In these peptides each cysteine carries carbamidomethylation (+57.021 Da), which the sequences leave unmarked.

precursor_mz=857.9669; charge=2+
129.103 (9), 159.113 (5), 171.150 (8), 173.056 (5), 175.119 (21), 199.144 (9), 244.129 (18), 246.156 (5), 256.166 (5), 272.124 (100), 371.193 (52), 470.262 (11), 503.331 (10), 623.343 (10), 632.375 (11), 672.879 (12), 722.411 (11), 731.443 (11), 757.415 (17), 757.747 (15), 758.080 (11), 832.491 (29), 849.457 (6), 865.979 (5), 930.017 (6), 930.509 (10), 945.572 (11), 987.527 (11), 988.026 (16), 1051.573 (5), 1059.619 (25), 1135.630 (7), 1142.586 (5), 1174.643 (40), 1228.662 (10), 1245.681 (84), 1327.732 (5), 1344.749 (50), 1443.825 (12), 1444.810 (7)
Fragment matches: 175.119 [y1], 503.331 [y4], 632.375 [y5], 731.443 [y6], 832.491 [y7], 945.572 [y8], 1059.619 [y9], 1174.643 [y10], 1245.681 [y11], 623.343 [y11^2], 1344.749 [y12], 672.879 [y12^2], 1443.825 [y13], 722.411 [y13^2], 173.056 [b2], 272.124 [b3], 371.193 [b4], 470.262 [b5], 1228.662 [y11-NH3], 1327.732 [y12-NH3], 244.129 [a3], 849.457 [precursor-NH3^2], 171.150 [int VV-CO], 199.144 [int VV], 256.166 [int GVV]
Suggested sequence: DGVVVADNLTVESLKR
Match probability: 0.99
Formula: C73H127N21O26; Calculated mass: 1713.9261 Da; Matched intensity: 81%; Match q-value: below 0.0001; Source protein: Translation initiation factor IF-2 (infB, Q0RDS4); Position in protein: 965-980; Taxon: Frankia alni; Measured neutral mass: 1713.919 Da

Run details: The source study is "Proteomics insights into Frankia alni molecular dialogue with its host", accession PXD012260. This sample is of Frankia alni ACN14a origin. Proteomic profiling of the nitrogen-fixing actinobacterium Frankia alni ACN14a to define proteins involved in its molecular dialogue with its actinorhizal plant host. The proteins had been digested by trypsin. The instrument used was Q Exactive.